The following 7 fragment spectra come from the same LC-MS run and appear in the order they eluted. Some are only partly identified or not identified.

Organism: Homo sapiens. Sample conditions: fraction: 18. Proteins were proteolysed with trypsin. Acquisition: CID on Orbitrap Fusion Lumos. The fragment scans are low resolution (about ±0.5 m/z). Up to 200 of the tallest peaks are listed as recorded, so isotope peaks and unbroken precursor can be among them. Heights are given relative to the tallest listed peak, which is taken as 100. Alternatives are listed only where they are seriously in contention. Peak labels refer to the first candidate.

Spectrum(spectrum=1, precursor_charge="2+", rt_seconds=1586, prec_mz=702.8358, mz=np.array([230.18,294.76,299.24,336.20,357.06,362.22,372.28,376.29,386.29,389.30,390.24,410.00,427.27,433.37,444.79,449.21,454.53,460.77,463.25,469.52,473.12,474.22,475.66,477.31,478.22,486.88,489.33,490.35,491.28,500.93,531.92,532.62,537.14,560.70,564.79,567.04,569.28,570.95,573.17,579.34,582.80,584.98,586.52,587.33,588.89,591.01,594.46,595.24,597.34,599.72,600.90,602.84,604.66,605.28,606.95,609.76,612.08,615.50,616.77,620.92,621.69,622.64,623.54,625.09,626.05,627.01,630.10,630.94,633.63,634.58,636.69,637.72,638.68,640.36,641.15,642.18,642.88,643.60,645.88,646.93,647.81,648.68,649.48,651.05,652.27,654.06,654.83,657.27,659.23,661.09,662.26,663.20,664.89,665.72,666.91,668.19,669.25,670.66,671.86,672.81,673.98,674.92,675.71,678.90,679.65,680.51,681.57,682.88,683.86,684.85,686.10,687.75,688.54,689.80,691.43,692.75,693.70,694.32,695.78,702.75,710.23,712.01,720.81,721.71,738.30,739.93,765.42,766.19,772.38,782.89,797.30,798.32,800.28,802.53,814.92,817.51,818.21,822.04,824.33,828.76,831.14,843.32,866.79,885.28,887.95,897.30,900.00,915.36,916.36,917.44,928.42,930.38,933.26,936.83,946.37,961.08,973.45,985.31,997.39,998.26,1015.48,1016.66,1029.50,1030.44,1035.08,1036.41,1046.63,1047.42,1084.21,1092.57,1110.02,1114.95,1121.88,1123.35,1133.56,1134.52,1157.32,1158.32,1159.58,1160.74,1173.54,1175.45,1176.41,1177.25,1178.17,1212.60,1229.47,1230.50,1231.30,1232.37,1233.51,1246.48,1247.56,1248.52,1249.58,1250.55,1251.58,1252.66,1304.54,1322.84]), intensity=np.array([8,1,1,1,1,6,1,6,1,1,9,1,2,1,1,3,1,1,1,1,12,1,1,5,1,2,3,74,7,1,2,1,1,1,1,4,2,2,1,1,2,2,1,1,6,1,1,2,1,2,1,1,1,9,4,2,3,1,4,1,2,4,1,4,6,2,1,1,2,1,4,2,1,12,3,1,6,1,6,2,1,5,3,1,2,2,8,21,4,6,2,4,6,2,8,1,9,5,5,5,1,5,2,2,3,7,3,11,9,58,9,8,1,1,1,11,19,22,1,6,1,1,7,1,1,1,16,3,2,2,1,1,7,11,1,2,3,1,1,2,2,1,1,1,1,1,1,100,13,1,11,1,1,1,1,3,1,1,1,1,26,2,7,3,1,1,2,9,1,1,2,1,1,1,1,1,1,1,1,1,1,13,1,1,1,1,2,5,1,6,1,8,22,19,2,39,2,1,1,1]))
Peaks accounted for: 915.36 b5; 490.35 y2; 1015.48 y6; 693.70 precursor-H2O^2; 765.42 y4; 916.36 b5 iso1; 640.36 b3; 928.42 y5; 390.24 b1; 605.28 y3; 800.28 b4; 1029.50 b6; 491.28 y2 iso1; 362.22 a1; 376.29 y1; 477.31 b2; 449.21 a2; 1030.44 b6 iso1; 1016.66 y6 iso1; 478.22 b2 iso1
First choice: [+229.1629]-C[+57.0215]SYC[+57.0215]N[+0.9840]NK[+229.1629], confident
Modified residues: a TMT 6/10/11-plex tag on the N-terminus, carbamidomethylation on C1, carbamidomethylation on C4, deamidation on N5 and a TMT 6/10/11-plex tag on K7
Molecular formula: C52[13C]8H95N13[15N]2O19S2
Calculated mass: 1403.6579 Da
Error: -0.6 ppm
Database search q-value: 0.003
Source protein: LIM domain and actin-binding protein 1 (LIMA1, Q9UHB6)

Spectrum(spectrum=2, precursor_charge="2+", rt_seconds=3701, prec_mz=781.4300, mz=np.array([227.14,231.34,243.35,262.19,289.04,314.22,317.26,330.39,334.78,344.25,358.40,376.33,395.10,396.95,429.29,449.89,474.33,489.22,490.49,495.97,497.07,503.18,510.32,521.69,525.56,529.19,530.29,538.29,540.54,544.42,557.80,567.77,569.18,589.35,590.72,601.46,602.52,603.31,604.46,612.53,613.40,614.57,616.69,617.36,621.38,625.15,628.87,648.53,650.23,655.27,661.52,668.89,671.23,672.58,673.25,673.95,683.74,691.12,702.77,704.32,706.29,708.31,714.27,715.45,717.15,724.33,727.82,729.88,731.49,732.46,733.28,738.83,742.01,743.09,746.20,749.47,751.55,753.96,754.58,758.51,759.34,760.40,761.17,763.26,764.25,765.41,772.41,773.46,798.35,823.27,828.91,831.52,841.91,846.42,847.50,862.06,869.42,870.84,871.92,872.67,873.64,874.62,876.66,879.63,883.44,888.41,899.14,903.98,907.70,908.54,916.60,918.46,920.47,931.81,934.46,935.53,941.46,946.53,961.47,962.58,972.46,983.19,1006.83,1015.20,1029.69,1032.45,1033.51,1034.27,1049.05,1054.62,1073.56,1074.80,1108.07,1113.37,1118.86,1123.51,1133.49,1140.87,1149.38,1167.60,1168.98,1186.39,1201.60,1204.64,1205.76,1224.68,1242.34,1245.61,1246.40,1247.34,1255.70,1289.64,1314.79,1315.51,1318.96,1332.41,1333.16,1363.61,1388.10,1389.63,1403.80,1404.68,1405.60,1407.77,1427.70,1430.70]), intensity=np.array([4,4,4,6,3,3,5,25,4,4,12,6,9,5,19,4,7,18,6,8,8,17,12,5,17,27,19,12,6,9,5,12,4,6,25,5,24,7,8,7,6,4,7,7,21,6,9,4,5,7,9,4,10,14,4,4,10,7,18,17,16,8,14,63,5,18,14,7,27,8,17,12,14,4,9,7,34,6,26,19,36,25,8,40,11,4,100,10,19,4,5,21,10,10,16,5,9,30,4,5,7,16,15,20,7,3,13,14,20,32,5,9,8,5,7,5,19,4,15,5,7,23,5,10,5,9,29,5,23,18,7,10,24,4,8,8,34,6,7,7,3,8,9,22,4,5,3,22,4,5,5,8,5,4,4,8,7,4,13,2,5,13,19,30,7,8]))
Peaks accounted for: 772.41 precursor-H2O^2; 715.45 b5; 1133.49 y10; 330.39 a1; 1204.64 y11; 621.38 y5; 941.46 b7; 429.29 b2; 1054.62 b8; 847.50 y7; 961.47 y8; 358.40 b1; 1032.45 y9; 395.10 y3; 1167.60 b9; 962.58 y8 iso1; 601.46 b4; 1224.68 b10; 1205.76 y11 iso1
First choice: [+229.1629]-QATANPEILGYR, confident
Modified residues: a TMT 6/10/11-plex tag on the N-terminus
Molecular formula: C66[13C]4H113N18[15N]O21
Calculated mass: 1560.8463 Da
Error: -0.5 ppm
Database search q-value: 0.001
Source protein: Kin of IRRE-like protein 1 (KIRREL1, Q96J84)

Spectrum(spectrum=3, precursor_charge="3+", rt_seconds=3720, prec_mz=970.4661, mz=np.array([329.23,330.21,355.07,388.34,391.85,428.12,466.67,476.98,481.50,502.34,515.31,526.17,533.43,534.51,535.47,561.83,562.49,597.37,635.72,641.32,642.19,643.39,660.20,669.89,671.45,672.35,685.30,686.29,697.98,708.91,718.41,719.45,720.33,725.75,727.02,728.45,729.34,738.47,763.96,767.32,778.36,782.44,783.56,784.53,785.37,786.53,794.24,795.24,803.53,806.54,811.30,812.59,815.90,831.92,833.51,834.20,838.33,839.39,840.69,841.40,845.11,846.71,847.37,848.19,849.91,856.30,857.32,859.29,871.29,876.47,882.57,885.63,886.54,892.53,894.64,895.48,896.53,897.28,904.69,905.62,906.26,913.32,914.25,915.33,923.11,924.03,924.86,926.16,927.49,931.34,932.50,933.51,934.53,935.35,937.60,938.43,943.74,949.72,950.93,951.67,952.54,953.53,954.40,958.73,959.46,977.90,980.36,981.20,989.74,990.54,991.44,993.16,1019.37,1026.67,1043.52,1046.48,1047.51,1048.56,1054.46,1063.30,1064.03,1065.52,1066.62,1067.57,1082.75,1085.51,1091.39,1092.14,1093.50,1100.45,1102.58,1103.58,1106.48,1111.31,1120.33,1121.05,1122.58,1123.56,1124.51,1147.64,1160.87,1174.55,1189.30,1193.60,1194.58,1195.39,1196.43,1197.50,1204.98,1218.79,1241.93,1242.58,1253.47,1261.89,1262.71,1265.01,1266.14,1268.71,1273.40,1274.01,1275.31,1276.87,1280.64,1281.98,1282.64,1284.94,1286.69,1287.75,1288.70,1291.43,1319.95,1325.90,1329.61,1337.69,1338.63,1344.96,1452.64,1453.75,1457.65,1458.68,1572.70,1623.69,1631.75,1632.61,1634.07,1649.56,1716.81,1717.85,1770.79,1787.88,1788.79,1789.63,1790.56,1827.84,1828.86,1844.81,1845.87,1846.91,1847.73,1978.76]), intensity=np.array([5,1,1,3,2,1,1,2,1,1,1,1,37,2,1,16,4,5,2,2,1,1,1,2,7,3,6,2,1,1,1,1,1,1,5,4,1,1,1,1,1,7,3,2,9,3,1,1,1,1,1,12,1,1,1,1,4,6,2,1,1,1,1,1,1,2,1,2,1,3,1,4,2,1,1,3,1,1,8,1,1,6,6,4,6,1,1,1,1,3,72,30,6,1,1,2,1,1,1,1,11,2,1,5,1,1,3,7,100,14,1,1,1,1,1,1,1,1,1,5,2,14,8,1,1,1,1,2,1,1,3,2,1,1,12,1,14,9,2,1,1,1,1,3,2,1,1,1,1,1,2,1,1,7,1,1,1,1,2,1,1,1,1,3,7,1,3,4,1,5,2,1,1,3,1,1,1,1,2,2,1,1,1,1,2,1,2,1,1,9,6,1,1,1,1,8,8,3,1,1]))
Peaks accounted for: 989.74 y22^2; 932.50 b8; 533.43 y11^2; 933.51 b8 iso1; 561.83 y12^2; 1065.52 y11; 1122.58 y12; 1120.33 y25^2; 812.59 y18^2; 952.54 y10; 1123.56 y12 iso1; 1787.88 b18; 785.37 b7; 904.69 y20^2; 1066.62 y11 iso1; 1845.87 b19 iso1; 1844.81 b19; 1261.89 y28^2; 782.44 y8; 671.45 b5; 1788.79 b18 iso1; 923.11 b19^2; 839.39 y9; 685.30 y7; 1063.30 y23^2; 329.23 y3; 727.02 y16^2; 597.37 y13^2; 728.45 b6; 885.63 b18-H2O^2; 895.48 y20-H2O^2; 1193.60 y13; 786.53 b7 iso1; 783.56 y8 iso1; 1102.58 b10; 672.35 b5 iso1; 388.34 b2; 1286.69 b12; 1337.69 y15; 1716.81 b17; 1457.65 b14; 1103.58 b10 iso1; 953.53 y10 iso1; 686.29 y7 iso1; 1194.58 y13 iso1; 1458.68 b14 iso1; 1717.85 b17 iso1; 1338.63 y15 iso1; 729.34 b6 iso1
First choice: [+229.1629]-GTP[+15.9949]GIGGFP[+15.9949]GPSGNDGSAGP[+15.9949]P[+15.9949]GPP[+15.9949]GSVGPR, likely

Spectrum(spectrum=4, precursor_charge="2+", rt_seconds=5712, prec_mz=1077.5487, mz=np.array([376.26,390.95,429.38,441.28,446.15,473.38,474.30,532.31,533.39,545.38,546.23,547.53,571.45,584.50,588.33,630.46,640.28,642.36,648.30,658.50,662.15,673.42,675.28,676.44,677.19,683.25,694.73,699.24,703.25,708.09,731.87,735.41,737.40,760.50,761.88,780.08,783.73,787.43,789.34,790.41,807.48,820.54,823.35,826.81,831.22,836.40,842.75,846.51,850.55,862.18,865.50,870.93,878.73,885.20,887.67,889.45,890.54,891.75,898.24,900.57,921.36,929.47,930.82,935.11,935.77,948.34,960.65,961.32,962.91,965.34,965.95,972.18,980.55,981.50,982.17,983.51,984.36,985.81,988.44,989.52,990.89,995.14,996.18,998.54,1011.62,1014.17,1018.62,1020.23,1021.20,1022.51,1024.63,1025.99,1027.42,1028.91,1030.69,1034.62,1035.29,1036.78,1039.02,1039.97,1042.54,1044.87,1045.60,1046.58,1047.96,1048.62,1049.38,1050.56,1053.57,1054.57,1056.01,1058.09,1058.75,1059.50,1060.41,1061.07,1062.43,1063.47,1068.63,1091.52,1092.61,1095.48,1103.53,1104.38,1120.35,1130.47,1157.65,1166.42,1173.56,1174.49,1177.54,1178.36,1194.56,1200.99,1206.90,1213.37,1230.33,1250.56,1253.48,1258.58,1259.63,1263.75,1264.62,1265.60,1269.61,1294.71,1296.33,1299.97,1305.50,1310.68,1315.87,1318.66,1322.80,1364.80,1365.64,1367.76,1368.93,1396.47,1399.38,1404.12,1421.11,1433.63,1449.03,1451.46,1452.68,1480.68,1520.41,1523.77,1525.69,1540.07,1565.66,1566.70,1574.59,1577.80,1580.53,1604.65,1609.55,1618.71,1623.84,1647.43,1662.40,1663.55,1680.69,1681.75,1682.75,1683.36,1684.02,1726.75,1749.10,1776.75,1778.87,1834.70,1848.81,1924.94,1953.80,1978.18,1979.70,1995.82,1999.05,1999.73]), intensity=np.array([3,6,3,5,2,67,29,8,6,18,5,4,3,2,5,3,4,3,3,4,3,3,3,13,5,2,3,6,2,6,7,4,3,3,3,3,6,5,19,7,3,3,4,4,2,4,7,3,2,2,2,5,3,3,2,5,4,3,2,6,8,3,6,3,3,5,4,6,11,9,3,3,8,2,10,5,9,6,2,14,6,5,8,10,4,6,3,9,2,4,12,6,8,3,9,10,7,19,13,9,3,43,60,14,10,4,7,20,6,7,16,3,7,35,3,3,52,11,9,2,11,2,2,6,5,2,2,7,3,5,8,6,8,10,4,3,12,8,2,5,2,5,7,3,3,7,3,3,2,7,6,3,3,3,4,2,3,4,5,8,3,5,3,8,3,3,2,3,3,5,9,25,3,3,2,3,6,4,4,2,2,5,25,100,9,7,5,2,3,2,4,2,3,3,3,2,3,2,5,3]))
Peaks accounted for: 473.38 y2; 1062.43 b8; 474.30 y2 iso1; 1680.69 b14; 789.34 b5; 545.38 b3; 676.44 b4; 1063.47 b8 iso1; 1034.62 a8; 1565.66 b13; 1250.56 b10; 790.41 b5 iso1; 588.33 y3; 960.65 y7; 376.26 y1; 929.47 b7-H2O; 648.30 a4; 703.25 y4; 1091.52 y8; 446.15 b2
First choice: [+229.1629]-SEVMLTGDMGSLDDPK[+229.1629] picked at isotope +1, confident
Modified residues: a TMT 6/10/11-plex tag on the N-terminus and a TMT 6/10/11-plex tag on K16
Molecular formula: C85[13C]8H155N19[15N]2O32S2
Calculated mass: 2152.0798 Da
Source protein: Fibronectin type III domain-containing protein 3B (FNDC3B, Q53EP0)

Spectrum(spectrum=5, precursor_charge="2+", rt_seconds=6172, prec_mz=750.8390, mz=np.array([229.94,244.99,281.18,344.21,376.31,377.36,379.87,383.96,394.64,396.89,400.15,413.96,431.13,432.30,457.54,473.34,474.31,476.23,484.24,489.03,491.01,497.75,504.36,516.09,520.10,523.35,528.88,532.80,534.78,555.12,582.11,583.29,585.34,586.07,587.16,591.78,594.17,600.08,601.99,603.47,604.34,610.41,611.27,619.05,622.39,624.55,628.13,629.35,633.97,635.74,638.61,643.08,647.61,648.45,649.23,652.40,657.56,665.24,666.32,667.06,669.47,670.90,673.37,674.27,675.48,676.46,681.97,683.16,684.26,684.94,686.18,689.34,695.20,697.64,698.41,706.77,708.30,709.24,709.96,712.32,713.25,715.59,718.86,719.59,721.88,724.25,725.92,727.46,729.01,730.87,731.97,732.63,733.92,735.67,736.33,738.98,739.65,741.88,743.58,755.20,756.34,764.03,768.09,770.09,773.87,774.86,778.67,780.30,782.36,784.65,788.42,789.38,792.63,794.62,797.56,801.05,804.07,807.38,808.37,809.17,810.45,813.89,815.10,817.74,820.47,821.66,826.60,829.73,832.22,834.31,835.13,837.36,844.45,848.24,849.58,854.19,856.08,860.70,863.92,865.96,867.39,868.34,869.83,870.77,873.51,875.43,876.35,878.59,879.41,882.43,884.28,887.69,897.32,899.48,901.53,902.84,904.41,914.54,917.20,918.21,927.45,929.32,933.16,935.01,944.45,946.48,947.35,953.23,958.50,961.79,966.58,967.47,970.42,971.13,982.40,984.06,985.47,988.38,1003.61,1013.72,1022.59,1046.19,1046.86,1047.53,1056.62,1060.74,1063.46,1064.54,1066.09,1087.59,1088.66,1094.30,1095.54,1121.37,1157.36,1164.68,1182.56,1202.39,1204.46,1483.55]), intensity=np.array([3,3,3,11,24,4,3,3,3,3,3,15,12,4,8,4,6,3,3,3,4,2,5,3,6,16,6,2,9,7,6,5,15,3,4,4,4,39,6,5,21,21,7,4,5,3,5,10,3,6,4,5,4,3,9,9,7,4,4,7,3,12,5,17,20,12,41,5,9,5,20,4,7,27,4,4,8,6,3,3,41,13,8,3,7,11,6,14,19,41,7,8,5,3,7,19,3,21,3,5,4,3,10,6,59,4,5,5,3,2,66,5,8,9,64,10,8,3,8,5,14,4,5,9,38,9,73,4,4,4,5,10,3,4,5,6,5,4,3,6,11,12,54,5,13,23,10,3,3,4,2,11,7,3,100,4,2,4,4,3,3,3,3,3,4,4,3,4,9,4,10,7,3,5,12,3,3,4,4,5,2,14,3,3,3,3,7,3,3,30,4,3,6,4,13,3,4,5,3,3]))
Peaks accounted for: 901.53 b6; 788.42 b5; 713.25 y6; 600.08 y5; 1087.59 b8; 741.88 precursor-H2O^2; 604.34 b3; 675.48 b4; 413.96 y3; 1157.36 y10; 873.51 a6; 344.21 b1; 958.50 b7; 695.20 y6-H2O; 897.32 y8; 582.11 y5-H2O; 789.38 b5 iso1; 1088.66 b8 iso1
First choice: [+229.1629]-NPYALLGEDEC[+47.9847], probable
Modified residues: a TMT 6/10/11-plex tag on the N-terminus and trioxidation on C11
Molecular formula: C60[13C]4H98N13[15N]O25S
Calculated mass: 1499.6653 Da
Error: -1.2 ppm
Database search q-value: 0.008
Source protein: Guanine nucleotide-binding protein-like 1 (GNL1, P36915)

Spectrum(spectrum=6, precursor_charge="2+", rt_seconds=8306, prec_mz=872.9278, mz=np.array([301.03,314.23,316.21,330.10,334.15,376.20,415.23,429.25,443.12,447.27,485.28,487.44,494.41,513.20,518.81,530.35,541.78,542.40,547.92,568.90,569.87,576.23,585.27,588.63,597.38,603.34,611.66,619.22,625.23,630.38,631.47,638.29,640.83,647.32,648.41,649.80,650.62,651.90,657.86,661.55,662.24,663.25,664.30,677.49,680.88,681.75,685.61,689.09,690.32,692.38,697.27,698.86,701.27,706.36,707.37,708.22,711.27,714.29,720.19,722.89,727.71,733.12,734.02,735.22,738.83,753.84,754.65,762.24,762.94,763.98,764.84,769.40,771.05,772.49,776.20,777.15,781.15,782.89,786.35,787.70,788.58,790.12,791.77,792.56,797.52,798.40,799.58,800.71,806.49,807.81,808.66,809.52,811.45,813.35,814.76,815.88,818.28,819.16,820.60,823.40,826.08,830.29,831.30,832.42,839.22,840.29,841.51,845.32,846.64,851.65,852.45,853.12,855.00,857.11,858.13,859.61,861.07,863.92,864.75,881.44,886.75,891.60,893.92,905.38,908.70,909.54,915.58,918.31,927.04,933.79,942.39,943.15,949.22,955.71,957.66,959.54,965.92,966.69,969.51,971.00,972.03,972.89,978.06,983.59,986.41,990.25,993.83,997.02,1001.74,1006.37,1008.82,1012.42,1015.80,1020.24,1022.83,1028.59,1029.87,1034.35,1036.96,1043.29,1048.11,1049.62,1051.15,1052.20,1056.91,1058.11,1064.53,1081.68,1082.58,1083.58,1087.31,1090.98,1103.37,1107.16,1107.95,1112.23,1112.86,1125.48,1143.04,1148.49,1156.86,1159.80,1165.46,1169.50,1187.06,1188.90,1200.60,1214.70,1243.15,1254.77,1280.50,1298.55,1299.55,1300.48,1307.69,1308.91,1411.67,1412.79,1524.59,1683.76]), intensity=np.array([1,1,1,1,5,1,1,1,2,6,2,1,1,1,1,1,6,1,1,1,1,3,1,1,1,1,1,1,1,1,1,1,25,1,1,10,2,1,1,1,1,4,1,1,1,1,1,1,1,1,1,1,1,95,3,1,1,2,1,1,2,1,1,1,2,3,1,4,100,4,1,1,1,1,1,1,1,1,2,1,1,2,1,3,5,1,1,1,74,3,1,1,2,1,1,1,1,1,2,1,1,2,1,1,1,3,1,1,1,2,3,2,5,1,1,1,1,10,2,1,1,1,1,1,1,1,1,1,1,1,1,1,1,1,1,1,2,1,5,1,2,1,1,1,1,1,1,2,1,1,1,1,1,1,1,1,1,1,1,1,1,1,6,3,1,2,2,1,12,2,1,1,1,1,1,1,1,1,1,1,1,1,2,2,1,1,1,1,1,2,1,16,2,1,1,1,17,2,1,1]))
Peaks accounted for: 1411.67 b10; 1298.55 b9; 1082.58 b7; 863.92 precursor-H2O^2; 447.27 y4; 334.15 y3; 969.51 b6; 663.25 y6; 576.23 y5; 840.29 b5; 1064.53 b7-H2O; 1412.79 b10 iso1; 1169.50 b8; 1299.55 b9 iso1; 1083.58 b7 iso1; 664.30 y6 iso1
First choice: [+229.1629]-GYFNEELSEILSD, probable
Modified residues: a TMT 6/10/11-plex tag on the N-terminus
Molecular formula: C75[13C]4H118N15[15N]O28
Calculated mass: 1743.8406 Da
Error: +0.3 ppm
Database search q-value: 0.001
Source protein: Desmoplakin (DSP, P15924)

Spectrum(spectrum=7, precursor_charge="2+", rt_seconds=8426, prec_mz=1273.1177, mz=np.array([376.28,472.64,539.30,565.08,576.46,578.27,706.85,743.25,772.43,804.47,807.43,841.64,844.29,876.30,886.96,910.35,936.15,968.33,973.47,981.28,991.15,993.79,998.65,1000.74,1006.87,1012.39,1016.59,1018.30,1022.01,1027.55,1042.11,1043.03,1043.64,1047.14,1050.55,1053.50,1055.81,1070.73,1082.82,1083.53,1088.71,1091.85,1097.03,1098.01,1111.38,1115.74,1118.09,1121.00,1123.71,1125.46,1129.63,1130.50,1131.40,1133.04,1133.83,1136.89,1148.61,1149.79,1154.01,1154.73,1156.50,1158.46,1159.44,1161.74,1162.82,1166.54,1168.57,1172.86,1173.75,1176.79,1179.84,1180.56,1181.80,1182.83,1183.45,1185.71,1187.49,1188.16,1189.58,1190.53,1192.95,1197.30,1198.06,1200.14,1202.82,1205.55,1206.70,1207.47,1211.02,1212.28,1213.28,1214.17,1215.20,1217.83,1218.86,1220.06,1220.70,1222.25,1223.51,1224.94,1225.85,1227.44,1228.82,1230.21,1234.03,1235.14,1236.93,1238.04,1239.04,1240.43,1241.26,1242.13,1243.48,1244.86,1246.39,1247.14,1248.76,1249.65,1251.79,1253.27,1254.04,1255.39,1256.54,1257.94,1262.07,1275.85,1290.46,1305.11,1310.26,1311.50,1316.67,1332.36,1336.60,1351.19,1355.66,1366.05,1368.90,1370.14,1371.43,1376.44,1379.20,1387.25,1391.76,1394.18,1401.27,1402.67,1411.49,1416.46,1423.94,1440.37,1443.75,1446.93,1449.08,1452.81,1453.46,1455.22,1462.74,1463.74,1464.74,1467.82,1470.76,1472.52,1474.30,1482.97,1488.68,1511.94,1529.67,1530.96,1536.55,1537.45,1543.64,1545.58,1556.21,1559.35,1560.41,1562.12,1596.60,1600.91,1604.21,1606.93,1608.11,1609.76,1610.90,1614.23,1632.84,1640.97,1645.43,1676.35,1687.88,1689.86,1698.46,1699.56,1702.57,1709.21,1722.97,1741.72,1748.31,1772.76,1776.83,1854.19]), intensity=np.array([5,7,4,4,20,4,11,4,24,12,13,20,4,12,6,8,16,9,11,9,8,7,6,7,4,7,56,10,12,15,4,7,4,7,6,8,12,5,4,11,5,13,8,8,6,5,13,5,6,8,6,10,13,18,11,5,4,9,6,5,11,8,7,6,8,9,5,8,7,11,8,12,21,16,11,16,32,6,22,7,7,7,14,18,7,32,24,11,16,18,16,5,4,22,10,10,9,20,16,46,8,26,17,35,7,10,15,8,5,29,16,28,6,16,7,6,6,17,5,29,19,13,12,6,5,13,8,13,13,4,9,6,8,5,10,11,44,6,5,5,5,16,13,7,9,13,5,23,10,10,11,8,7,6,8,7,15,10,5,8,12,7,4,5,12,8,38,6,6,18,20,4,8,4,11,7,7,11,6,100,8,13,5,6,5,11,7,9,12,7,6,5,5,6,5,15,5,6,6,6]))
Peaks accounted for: 1016.59 y7; 1529.67 b11; 1416.46 b10; 576.46 y3; 1741.72 b13; 1462.74 y11; 1609.76 y12; 807.43 b5; 804.47 y5; 1083.53 b7; 1463.74 y11 iso1; 998.65 y7-H2O; 1129.63 y8; 376.28 y1; 1610.90 y12 iso1
First choice: [+229.1629]-MAMEDEFGFEIPDIDAEK[+229.1629], likely